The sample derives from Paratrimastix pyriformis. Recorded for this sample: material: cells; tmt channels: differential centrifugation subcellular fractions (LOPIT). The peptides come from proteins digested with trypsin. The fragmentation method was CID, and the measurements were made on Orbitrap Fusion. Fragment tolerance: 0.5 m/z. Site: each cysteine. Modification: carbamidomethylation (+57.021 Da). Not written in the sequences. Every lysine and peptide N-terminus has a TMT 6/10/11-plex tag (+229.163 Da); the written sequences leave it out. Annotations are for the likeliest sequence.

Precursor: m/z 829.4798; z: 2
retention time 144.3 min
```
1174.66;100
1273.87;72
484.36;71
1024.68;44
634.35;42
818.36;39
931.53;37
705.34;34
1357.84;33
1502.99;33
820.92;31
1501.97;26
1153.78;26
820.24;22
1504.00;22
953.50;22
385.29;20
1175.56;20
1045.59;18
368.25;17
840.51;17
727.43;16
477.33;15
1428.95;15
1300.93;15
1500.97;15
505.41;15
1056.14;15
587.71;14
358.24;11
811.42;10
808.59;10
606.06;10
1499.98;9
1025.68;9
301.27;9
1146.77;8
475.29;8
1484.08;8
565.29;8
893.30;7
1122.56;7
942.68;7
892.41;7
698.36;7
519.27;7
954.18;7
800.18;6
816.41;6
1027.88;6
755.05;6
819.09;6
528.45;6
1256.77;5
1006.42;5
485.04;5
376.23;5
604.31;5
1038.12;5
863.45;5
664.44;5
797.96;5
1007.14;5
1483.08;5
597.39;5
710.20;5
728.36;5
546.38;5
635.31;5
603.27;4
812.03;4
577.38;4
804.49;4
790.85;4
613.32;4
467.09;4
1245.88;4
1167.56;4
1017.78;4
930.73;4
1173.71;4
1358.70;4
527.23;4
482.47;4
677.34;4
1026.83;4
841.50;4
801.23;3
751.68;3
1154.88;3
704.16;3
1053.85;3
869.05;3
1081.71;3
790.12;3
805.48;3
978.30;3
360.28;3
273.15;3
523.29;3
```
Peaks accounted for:
- 1174.66: b9
- 1273.87: b10
- 484.36: y4
- 1024.68: y9
- 634.35: b4
- 818.36: b6
- 931.53: b7
- 705.34: b5
- 1357.84: y12
- 820.92: precursor-H2O++
- 1153.78: y10
- 953.50: y8
- 385.29: y3
- 1175.56: b9 M+1
- 1045.59: b8
- 368.25: y3-NH3
- 840.51: y7
- 727.43: y6
- 477.33: a3
- 1300.93: y11
- 505.41: b3
- 358.24: b2
- 1025.68: y9 M+1
- 301.27: b1
- 1256.77: b10-NH3
- 728.36: y6 M+1
- 635.31: b4 M+1
- 577.38: y10++
- 613.32: y5
- 1358.70: y12 M+1
- 677.34: a5
- 841.50: y7 M+1
- 1154.88: y10 M+1
- 273.15: a1
Peptide call: AGFEALLNEVPLR
Chance of being right: 99%
Modified residues: only the fixed ones
Monoisotopic mass: 1656.9402 Da
Mass error: +2.9 ppm
Share of listed intensity explained: 62%
Protein match: FF domain-containing protein (PAPYR_6198, A0ABQ8UIQ2)
Observed mass: 1656.945 Da